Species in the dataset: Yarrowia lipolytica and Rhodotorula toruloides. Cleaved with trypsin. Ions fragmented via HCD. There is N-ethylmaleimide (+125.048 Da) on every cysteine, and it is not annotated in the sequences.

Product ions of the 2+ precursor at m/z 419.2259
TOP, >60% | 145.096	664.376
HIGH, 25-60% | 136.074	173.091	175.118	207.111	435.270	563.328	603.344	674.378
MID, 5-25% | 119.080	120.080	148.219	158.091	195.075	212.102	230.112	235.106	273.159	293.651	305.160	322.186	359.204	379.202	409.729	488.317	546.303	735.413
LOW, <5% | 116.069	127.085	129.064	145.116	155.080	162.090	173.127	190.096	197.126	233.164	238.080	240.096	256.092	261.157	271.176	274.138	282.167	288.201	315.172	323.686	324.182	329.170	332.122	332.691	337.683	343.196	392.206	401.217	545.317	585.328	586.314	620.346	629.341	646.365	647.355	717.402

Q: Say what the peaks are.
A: Imm-Y = 136.074; y5 = 603.344; y1 = 175.118; y6 = 674.378; a2 = 207.111; y4 = 488.317; b2 = 235.106; y1-NH3 = 158.091; b3-H2O = 332.122; y5-H2O = 585.328; y2 = 288.201; y5-NH3 = 586.314; y2-NH3 = 271.176

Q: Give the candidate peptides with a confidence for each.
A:
#1 YADSLLR (95%)